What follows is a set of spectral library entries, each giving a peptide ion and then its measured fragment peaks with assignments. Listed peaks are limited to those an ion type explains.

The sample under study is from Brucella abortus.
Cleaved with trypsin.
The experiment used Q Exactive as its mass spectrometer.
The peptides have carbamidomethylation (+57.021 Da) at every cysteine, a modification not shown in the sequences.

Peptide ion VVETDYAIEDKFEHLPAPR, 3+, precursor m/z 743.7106
136.076 15 imm Y
171.150 100 a2
175.120 8 y1
185.129 9 int(AI)
199.144 42 b2
440.263 55 y4
690.408 12 y6
726.380 12 y12++
761.909 14 y13++
843.433 25 y14++
951.467 10 y16++
966.514 10 y8
1006.985 12 y17-H2O++
1015.997 30 y17++
1016.506 50 y17++ isotope
1056.538 9 y18-H2O++
1094.604 9 y9
1209.625 13 y10
1338.697 11 y11
Estimated confidence: 99%